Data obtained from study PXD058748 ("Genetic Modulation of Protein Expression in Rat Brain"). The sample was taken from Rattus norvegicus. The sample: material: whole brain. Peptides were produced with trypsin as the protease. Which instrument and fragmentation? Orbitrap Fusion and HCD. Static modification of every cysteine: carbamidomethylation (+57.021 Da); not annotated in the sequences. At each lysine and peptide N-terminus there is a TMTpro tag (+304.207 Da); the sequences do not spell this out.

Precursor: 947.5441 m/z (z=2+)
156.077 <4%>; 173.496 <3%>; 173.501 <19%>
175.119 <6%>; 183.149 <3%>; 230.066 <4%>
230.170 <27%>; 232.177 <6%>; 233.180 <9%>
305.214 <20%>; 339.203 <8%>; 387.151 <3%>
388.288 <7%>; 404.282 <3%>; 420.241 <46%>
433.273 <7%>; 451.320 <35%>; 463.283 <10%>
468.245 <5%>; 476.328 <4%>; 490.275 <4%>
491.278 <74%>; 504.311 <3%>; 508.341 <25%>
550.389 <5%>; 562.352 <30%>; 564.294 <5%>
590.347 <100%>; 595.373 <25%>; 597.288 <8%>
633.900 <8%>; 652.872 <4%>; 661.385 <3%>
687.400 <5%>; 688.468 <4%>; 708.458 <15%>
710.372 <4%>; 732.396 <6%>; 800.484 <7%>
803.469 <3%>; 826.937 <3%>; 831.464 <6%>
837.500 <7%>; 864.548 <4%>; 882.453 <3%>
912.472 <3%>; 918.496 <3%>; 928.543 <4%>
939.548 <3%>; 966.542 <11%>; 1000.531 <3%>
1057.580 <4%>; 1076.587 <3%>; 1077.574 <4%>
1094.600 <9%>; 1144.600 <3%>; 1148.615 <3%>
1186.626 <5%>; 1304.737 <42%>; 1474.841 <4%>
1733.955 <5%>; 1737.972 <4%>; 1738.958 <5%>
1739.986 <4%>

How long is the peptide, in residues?
Residues: 12.

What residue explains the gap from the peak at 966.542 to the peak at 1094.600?
Gap: 128.058 | Match: glutamine (Q) | Residue mass: 128.059

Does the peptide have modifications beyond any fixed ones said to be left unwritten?
No, none to report.

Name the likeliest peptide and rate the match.
DAVPLQEELSGK, probability 0.99

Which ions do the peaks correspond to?
- 590.347: b(3)
- 491.278: b(2)
- 420.241: b(1)
- 1304.737: y(9)
- 451.320: y(1)
- 562.352: a(3)
- 508.341: y(2)
- 595.373: y(3)
- 305.214: cleaved tag
- 708.458: y(4)
- 966.542: y(6)
- 463.283: a(2)
- 1094.600: y(7)
- 597.288: internal PLQEE
- 339.203: internal PLQ
- 837.500: y(5)
- 800.484: b(5)
- 468.245: internal PLQE
- 1186.626: b(8)
- 687.400: b(4)
- 710.372: internal PLQEEL
- 1057.580: b(7)
- 652.872: y(9)^2+
- 928.543: b(6)
- 1077.574: y(7)-NH3
- 1474.841: y(11)
- 387.151: internal QEE
- 1076.587: y(7)-H2O

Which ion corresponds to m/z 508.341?
The annotation at m/z 508.341 is y(2), which stands for the last 2 residues (GK), charge 1+.

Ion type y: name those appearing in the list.
y1, y2, y3, y4, y5, y6, y7, y9 and y11.

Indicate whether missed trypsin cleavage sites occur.
Count: 0.

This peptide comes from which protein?
FYVE and coiled-coil domain-containing protein 1 (Fyco1, D3Z9D2), residues 441 to 452.